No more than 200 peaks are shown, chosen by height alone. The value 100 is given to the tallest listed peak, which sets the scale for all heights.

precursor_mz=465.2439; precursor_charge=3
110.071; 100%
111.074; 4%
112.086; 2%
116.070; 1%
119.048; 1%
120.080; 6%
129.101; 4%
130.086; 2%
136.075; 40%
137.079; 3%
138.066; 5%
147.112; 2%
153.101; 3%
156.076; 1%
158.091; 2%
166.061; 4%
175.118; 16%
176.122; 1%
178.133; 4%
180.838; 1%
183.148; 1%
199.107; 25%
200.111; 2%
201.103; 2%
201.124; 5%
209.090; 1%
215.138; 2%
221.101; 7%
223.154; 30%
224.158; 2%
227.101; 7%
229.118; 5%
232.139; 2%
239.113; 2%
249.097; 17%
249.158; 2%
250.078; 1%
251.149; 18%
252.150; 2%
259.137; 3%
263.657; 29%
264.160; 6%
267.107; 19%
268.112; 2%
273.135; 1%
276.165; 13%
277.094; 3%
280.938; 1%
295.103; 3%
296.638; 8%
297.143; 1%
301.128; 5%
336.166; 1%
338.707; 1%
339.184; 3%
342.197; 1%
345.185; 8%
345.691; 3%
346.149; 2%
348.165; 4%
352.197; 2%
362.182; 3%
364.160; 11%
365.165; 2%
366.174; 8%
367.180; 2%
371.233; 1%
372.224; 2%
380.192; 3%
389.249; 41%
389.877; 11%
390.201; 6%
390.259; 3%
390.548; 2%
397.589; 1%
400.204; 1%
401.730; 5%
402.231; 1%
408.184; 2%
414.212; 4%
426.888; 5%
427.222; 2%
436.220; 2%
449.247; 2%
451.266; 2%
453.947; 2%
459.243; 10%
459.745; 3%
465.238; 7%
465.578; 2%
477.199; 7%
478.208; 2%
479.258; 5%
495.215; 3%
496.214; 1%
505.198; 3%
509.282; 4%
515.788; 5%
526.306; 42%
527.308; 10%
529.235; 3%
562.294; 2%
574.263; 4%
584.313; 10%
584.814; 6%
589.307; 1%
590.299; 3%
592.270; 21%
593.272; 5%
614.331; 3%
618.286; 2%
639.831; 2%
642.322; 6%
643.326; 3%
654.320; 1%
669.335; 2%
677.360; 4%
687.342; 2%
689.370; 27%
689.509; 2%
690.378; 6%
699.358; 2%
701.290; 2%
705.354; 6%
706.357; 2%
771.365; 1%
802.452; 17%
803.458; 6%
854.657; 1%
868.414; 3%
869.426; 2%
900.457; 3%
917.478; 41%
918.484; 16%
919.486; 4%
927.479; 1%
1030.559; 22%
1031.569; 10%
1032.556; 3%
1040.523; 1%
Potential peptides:
1. PEHIDIYHLTR (prob. 99%)
Formula: C63H96N18O18 | Precursor mass error: -3.7 ppm | Explained intensity: 83% | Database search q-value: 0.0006 | From protein: ATP-binding cassette sub-family F member 2 (ABCF2, Q9UG63) | Observed mass: 1392.710 Da | Specificity: one end was not made by the enzyme | Residues whose order the peaks leave open: P1-E2
Fragment assignments: y1 +R (175.12) | y2 +T (276.17) | y3 +L (389.25) | y4 +H (526.31) | y4(2+) (263.66) | y5 +Y (689.37) | y5(2+) (345.19) | y6 +I (802.45) | y6(2+) (401.73) | y7 +D (917.48) | y7(2+) (459.24) | y8 +I (1030.56) | y8(2+) (515.79) | y9(2+) +H (584.31) | y9(3+) (389.88) | b2 +PE (227.10) | b3 +H (364.16) | b5 +ID (592.27) | b5(2+) (296.64) | b6 +I (705.35) | b7 +Y (868.41) | y1-17 (158.09) | y2-17 (259.14) | y3-17 (372.22) | y4-17 (509.28) | y7-17 (900.46) | y10-18(2+) (639.83) | b2-18 (209.09) | b3-18 (346.15) | b5-18 (574.26) | b6-18 (687.34) | a2 (199.11) | a3 (336.17) | a6 (677.36) | int(ID-28) (201.12) | int(LT) (215.14) | int(HI-28) (223.15) | int(ID) (229.12) | int(EH-28) (239.11) | int(EH-18) (249.10) | int(HI) (251.15) | int(EH) (267.11) | int(YH-28) (273.14) | int(YH) (301.13) | int(HLT) (352.20) | int(EHI-18) (362.18) | int(HID) (366.17) | int(EHI) (380.19) | int(IYH) (414.21) | int(HIDI) (479.26) | int(EHID) (495.22) | int(DIYH) (529.24) | Imm-H (110.07) | Imm-R-17 (112.09) | Imm-Y (136.08) | Imm-H M+1 (111.07) | Imm-Y M+1 (137.08) | y1 M+1 (176.12) | a2 M+1 (200.11) | int(HI-28) M+1 (224.16) | int(HI) M+1 (252.15) | y4(2+) M+1 (264.16) | int(EH) M+1 (268.11) | b5(2+) M+1 (297.14) | b3 M+1 (365.17) | int(HID) M+1 (367.18) | y6(2+) M+1 (402.23) | y7(2+) M+1 (459.75) | int(EHID) M+1 (496.21) | y4 M+1 (527.31) | y9(2+) M+1 (584.81) | b5 M+1 (593.27) | y5 M+1 (690.38) | b6 M+1 (706.36) | y6 M+1 (803.46) | y7 M+1 (918.48) | y7 M+2 (919.49) | y8 M+1 (1031.57)

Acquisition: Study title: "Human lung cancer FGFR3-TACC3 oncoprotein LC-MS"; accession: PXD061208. The sample comes from Homo sapiens. Sample conditions: strain: A549; material: cell lysate immunoprecipitate; extract: anti-FLAG immunoprecipitation. Peptides were produced with trypsin as the protease. Instrument: Orbitrap Exploris 480; fragmentation: HCD.